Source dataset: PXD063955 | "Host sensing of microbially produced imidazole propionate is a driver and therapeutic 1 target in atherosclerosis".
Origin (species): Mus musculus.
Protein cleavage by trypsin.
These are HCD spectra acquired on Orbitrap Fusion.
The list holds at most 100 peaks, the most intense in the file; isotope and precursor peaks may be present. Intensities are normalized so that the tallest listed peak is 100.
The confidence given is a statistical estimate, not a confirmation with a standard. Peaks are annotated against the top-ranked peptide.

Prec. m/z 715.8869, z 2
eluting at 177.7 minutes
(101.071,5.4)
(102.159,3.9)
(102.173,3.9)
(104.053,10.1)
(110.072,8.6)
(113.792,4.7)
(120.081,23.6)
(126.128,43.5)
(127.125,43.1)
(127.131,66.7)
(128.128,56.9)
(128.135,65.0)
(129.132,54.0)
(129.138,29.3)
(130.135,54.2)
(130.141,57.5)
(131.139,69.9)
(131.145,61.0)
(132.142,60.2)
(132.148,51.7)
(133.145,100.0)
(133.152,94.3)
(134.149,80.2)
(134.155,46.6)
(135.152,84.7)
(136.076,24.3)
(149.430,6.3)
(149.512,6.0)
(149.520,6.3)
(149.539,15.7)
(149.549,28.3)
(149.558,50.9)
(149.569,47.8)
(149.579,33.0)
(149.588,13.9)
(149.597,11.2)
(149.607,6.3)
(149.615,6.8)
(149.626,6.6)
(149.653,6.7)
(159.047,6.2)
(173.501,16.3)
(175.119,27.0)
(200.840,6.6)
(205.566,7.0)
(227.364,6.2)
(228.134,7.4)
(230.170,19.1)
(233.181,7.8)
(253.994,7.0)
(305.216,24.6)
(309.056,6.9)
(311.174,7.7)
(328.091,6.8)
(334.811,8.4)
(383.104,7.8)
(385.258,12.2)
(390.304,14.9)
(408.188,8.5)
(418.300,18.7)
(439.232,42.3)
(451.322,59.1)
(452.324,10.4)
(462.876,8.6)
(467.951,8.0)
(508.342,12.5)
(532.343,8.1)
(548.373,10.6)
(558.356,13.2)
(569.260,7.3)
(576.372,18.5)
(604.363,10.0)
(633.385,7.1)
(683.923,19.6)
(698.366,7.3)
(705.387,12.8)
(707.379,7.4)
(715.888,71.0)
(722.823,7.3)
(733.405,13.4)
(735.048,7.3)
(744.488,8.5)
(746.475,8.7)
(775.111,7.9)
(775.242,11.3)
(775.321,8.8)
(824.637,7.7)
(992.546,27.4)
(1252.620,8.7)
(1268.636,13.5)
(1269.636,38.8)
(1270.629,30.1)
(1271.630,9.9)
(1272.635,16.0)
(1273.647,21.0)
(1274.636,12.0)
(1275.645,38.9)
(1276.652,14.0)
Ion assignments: imm. M (104.05); reporter ion (126.13); reporter ion (127.13); reporter ion (127.13); reporter ion (128.13); reporter ion (128.14); reporter ion (129.13); reporter ion (129.14); reporter ion (130.14); reporter ion (130.14); reporter ion (131.14); reporter ion (131.15); reporter ion (132.14); reporter ion (132.15); reporter ion (133.15); reporter ion (133.15); reporter ion (134.15); reporter ion (134.16); reporter ion (135.15); imm. Y (136.08); y1+ (175.12); whole tag (305.22); a1+ (390.30); b1+ (418.30); y3+ (439.23); b2+ (532.34); b3+ (633.39); precursor-NH3++ (707.38); precursor++ (715.89); b4+ (746.48); b6+ (992.55)
Candidates, best first:
1) (tmtpro)-LNTIMDYTR	confident, 98%
Modified residues: a TMTpro tag on the N-terminus
Molecular formula: C56[13C]7H104N14[15N]2O19S
Monoisotopic mass: 1429.7560 Da
Precursor mass error: +2.3 ppm
Share of listed intensity explained: 61%
Bonds covered: 6 of 8
Source protein: Multidrug resistance-associated protein 1 (Abcc1, O35379)
Residues: 1485-1493
Measured neutral mass: 1429.759 Da
Order not shown by the fragments: M5-D6, Y7-T8